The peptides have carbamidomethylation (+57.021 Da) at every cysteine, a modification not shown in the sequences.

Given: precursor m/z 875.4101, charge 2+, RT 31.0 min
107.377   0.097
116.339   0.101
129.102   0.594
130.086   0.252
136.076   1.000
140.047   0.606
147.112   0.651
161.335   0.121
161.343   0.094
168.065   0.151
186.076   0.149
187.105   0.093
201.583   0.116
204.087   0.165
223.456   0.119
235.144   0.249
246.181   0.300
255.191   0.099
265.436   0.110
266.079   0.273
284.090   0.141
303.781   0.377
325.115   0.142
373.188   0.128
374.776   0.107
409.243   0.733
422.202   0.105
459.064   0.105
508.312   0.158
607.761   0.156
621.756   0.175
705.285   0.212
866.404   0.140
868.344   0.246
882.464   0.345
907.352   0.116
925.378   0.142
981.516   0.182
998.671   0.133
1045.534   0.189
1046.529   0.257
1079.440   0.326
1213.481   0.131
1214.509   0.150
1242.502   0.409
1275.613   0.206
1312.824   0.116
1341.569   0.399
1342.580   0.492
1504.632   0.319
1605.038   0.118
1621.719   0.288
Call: KGCETEYGPGYVYVK, probability 0.99
Modified residues: only the fixed ones
Elemental formula: C79H116N18O25S
Precursor mass error: -1.3 ppm
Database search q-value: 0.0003
Residues whose order the peaks leave open: G2-E4, T5-E6, P9-G10
Fragment assignments: [(129.102, "y1-H2O"), (130.086, "y1-NH3"), (136.076, "immonium Y"), (147.112, "y1"), (246.181, "y2"), (409.243, "y3"), (508.312, "y4"), (621.756, "b11 2+"), (705.285, "b6"), (866.404, "p-H2O 2+"), (868.344, "b7"), (882.464, "y8"), (907.352, "b8-H2O"), (925.378, "b8"), (1045.534, "y9"), (1079.440, "b10"), (1214.509, "a11"), (1242.502, "b11"), (1275.613, "y11"), (1341.569, "b12"), (1342.580, "b12 13C"), (1504.632, "b13"), (1621.719, "y14")]

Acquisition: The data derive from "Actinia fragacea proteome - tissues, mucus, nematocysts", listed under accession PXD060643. Sample source (organism): Actinia fragacea. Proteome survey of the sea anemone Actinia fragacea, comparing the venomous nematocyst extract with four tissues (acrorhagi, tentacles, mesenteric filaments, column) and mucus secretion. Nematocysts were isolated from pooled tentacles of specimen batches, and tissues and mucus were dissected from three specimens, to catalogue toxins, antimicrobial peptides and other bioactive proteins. Experimental condition: extract: SDT buffer protein extract, trypsin digest. Digestion protease: trypsin. Instrument: Q Exactive HF, HCD.